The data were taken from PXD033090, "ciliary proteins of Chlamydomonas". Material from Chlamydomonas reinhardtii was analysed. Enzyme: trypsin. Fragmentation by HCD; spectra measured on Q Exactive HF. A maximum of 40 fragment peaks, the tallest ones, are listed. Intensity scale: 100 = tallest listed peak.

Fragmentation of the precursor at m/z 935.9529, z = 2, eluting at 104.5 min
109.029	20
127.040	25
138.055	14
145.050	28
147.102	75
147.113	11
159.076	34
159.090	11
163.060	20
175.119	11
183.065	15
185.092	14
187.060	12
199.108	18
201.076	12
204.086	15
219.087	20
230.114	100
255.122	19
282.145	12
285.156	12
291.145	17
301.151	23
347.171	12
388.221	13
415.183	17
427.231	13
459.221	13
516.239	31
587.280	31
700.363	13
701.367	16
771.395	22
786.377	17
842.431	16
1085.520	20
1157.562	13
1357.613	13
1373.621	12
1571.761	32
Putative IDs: {"TGAAPTTDAGWAALAGSAN(-17.03)GK": "likely, 65%"}
Neutral mass: 1869.891 Da
Fragment ions: 147.11 (y1); 459.22 (y5); 516.24 (y6); 587.28 (y7); 700.36 (y8); 771.40 (y9); 842.43 (y10); 1085.52 (y12); 159.08 (b2); 230.11 (b3); 301.15 (b4); 786.38 (b9); 199.11 (internal-PT); 415.18 (internal-PTTD); 159.09 (immonium W)